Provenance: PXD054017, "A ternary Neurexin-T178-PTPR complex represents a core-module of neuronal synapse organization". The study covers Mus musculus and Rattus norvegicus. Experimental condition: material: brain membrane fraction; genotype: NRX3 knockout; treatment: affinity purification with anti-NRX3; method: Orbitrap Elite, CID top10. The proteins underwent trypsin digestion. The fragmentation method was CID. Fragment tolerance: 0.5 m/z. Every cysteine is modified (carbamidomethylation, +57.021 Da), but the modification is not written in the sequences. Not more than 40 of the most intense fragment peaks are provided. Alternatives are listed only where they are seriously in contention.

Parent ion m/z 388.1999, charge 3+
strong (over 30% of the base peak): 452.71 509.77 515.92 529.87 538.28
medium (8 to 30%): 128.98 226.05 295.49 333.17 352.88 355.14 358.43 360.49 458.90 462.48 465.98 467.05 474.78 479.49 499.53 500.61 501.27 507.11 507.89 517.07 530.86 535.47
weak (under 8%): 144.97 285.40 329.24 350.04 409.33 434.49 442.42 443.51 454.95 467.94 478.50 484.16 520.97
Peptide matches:
1. SGNSLNKEWK | 0.99
Theoretical neutral mass: 1161.5778 Da; Error: +0.0 ppm; Bond coverage: 6 of 9; Stretches of unproven order: N6-E8, W9-K10
What each peak is:
333.17 → y2
352.88 → y5(2+)
409.33 → y6(2+)
452.71 → y7(2+)
509.77 → y8(2+)
538.28 → y9(2+)
144.97 → b2